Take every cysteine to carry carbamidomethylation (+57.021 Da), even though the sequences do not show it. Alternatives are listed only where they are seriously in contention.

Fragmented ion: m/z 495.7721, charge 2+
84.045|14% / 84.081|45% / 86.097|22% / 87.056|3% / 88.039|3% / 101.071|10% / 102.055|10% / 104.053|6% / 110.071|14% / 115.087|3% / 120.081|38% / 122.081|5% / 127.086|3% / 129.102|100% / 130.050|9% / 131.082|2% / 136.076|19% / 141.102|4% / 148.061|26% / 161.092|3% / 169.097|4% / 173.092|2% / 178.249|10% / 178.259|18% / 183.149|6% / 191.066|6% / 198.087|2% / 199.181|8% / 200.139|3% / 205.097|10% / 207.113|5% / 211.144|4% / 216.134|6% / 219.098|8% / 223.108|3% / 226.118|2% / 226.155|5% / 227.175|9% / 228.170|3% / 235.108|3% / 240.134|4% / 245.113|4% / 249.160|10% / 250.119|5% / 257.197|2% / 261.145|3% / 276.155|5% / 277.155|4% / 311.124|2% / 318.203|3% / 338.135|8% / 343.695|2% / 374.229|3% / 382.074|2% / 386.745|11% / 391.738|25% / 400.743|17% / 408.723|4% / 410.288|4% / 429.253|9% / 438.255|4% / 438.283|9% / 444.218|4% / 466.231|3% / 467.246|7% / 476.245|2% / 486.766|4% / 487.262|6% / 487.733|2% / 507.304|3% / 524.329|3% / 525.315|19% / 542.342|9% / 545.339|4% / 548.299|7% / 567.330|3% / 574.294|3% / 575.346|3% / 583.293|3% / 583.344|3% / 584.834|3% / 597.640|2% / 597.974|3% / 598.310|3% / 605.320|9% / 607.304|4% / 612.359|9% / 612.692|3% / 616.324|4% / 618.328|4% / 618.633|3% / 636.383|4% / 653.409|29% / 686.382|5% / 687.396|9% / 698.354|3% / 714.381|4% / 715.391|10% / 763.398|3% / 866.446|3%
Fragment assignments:
84.081: Imm-K-NH3
120.081: Imm-F
653.409: b6
391.738: b7-H2O++
86.097: Imm-L/I
525.315: b5
400.743: b7++
429.253: b8++
438.283: b4
338.135: y3
191.066: y2
487.262: prec-NH3++
636.383: b6-NH3
410.288: a4
486.766: prec-H2O++
507.304: b5-H2O
466.231: y4
88.039: Imm-D
318.203: b6-H2O++
763.398: y7
Top hit: RAPLSKFGD (prob. 99%)
Modified residues: none
Chemical formula: C44H71N13O13
Monoisotopic mass: 989.5294 Da
Matched intensity: 32%
Bond coverage: 6 of 8
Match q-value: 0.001
Species: Homo sapiens
Observed mass: 989.530 Da
Residues the ladder does not order: R1-A2, P3-L4

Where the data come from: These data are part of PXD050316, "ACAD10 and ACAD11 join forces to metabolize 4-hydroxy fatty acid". Species of origin: Homo sapiens. Experimental condition: material: cell lysate affinity pull-down; extract: anti-HA pull-down. Proteolysis was carried out with Glu-C. These are HCD spectra acquired on Orbitrap Fusion Lumos.